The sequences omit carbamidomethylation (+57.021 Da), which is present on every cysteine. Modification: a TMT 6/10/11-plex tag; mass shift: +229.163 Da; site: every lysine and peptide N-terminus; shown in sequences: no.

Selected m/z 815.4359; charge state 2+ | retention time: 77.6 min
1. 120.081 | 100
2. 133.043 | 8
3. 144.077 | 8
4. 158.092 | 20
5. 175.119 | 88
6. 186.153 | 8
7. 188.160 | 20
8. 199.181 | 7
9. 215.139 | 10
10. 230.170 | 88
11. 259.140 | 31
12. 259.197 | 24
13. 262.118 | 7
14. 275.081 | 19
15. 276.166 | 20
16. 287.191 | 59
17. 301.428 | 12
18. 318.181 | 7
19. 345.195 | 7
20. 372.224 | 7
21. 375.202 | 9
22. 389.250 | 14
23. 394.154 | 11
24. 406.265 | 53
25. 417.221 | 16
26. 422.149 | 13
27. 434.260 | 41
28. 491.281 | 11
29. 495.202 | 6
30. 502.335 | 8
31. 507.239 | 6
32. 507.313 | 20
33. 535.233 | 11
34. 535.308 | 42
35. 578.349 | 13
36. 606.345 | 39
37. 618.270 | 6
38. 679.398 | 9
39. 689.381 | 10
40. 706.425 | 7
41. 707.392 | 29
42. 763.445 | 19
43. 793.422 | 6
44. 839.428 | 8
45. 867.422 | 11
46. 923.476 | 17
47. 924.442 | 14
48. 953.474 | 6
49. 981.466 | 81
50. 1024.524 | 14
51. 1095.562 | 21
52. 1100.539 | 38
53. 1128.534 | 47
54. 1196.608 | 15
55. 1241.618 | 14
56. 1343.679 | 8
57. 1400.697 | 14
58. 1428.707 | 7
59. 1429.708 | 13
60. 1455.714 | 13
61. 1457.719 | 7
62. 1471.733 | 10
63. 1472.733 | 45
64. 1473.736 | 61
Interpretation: GFTATCGGFLITR, 99%
Monoisotopic mass: 1628.8548 Da | Error: +1.5 ppm | Source protein: Mast cell protease 4 (Mcpt4, P21812) | Protein positions: 45-57 | Residues whose order the peaks leave open: none
Ions assigned:
1. 120.081 | 100 [immonium F]
2. 133.043 | 8 [immonium C(cam)]
3. 144.077 | 8 [n/a]
4. 158.092 | 20 [y1-NH3]
5. 175.119 | 88 [y1]
6. 186.153 | 8 [n/a]
7. 188.160 | 20 [n/a]
8. 199.181 | 7 [n/a]
9. 215.139 | 10 [internal-IT]
10. 230.170 | 88 [intact tag]
11. 259.140 | 31 [y2-NH3]
12. 259.197 | 24 [a1]
13. 262.118 | 7 [internal-GGF]
14. 275.081 | 19 [internal-CGG]
15. 276.166 | 20 [y2]
16. 287.191 | 59 [b1]
17. 301.428 | 12 [n/a]
18. 318.181 | 7 [internal-GFL]
19. 345.195 | 7 [n/a]
20. 372.224 | 7 [y3-NH3]
21. 375.202 | 9 [internal-GGFL]
22. 389.250 | 14 [y3]
23. 394.154 | 11 [n/a]
24. 406.265 | 53 [a2]
25. 417.221 | 16 [n/a]
26. 422.149 | 13 [internal-CGGF]
27. 434.260 | 41 [b2]
28. 491.281 | 11 [n/a]
29. 495.202 | 6 [n/a]
30. 502.335 | 8 [y4]
31. 507.239 | 6 [n/a]
32. 507.313 | 20 [a3]
33. 535.233 | 11 [n/a]
34. 535.308 | 42 [b3]
35. 578.349 | 13 [a4]
36. 606.345 | 39 [b4]
37. 618.270 | 6 [n/a]
38. 679.398 | 9 [a5]
39. 689.381 | 10 [b5-H2O]
40. 706.425 | 7 [y6]
41. 707.392 | 29 [b5]
42. 763.445 | 19 [y7]
43. 793.422 | 6 [n/a]
44. 839.428 | 8 [a6]
45. 867.422 | 11 [b6]
46. 923.476 | 17 [y8]
47. 924.442 | 14 [b7]
48. 953.474 | 6 [a8]
49. 981.466 | 81 [b8]
50. 1024.524 | 14 [y9]
51. 1095.562 | 21 [y10]
52. 1100.539 | 38 [a9]
53. 1128.534 | 47 [b9]
54. 1196.608 | 15 [y11]
55. 1241.618 | 14 [b10]
56. 1343.679 | 8 [y12]
57. 1400.697 | 14 [n/a]
58. 1428.707 | 7 [n/a]
59. 1429.708 | 13 [n/a]
60. 1455.714 | 13 [n/a]
61. 1457.719 | 7 [n/a]
62. 1471.733 | 10 [n/a]
63. 1472.733 | 45 [n/a]
64. 1473.736 | 61 [n/a]

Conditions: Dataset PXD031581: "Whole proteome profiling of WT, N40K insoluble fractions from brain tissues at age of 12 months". The sample was sourced from Mus musculus. Experimental condition: run type: fraction series; material: hippocampus; time: 12 months of age; extract: RIPA-insoluble fraction (8 M urea, 2% SDS); tmt mix: wild type and N40K transgenic; fraction: 25. Digestion was done with trypsin. Which instrument and fragmentation? Q Exactive HF and HCD.